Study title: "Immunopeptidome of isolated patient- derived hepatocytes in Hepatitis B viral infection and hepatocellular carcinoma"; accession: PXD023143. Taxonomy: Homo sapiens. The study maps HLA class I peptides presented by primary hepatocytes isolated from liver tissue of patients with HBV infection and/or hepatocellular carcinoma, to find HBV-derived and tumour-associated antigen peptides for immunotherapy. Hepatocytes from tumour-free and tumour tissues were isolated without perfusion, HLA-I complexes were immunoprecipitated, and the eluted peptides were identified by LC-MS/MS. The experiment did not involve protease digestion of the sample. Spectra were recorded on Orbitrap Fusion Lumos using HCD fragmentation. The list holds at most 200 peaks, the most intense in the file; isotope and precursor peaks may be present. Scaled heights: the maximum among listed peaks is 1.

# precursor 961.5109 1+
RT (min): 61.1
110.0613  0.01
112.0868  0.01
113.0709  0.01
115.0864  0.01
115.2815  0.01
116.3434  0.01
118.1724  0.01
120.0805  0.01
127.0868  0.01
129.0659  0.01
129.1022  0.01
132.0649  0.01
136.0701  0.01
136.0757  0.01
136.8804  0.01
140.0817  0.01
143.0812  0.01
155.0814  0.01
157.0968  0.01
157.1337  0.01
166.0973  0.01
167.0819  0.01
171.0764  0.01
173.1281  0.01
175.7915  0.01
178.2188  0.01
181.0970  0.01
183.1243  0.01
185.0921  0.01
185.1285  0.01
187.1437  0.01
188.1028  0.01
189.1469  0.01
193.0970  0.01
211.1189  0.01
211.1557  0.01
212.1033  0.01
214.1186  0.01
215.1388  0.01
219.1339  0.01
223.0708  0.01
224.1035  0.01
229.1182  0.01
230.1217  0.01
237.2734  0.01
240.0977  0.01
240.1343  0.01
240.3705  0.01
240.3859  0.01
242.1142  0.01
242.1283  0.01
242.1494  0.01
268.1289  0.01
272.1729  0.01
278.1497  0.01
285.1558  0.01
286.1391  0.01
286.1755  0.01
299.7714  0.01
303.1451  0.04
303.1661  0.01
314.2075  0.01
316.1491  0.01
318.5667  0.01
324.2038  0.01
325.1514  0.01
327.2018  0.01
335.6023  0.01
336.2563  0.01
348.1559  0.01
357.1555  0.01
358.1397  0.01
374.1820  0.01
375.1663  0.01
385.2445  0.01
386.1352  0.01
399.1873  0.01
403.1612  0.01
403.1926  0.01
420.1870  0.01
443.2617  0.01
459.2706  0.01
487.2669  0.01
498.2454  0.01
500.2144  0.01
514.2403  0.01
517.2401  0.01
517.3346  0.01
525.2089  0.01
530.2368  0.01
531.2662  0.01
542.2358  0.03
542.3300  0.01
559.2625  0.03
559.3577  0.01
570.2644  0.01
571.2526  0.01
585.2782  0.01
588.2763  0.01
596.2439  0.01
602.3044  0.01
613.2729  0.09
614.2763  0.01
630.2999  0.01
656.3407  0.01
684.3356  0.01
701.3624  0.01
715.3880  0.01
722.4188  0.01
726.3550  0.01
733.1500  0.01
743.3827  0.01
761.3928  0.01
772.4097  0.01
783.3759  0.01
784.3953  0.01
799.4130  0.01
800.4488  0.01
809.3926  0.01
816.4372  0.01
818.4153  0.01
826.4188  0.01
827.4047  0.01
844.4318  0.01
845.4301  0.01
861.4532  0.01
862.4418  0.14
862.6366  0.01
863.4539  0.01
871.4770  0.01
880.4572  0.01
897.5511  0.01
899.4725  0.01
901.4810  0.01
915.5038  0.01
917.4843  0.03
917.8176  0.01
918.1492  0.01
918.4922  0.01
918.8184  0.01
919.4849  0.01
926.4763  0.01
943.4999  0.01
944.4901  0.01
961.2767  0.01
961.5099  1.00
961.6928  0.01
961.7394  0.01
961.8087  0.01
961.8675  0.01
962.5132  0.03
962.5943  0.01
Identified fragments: 219.1339 is y2 +TV | 559.3577 is y5 +RAL | 722.4188 is y6 +Y | 240.0977 is b2 +(pyro)-QQ | 403.1612 is b3 +Y | 559.2625 is b4 +R | 630.2999 is b5 +A | 743.3827 is b6 +L | 844.4318 is b7 +T | 314.2075 is y3-H2O | 385.2445 is y4-H2O | 542.3300 is y5-NH3 | 542.2358 is b4-NH3 | 613.2729 is b5-NH3 | 726.3550 is b6-NH3 | 826.4188 is b7-H2O | 827.4047 is b7-NH3 | 212.1033 is a2 | 375.1663 is a3 | 531.2662 is a4 | 602.3044 is a5 | 715.3880 is a6 | 816.4372 is a7 | 943.4999 is prec-H2O | 944.4901 is prec-NH3 | 961.5099 is prec | 157.1337 is int. AL-CO | 185.1285 is int. AL | 187.1437 is int. LT-CO | 215.1388 is int. LT | 286.1755 is int. ALT | 112.0868 is imm(R-NH3) | 136.0757 is imm(Y) | 614.2763 is b5-NH3 M+1 | 845.4301 is b7 M+1
Top candidate: (pyro)-QQYRALTV [near certain, 99%]
Formula: C43H68N12O13
Calculated monoisotopic mass: 960.5029 Da
Mass error: +0.8 ppm
Intensity explained: 74%
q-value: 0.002
Stretches of unproven order: Q1-Q2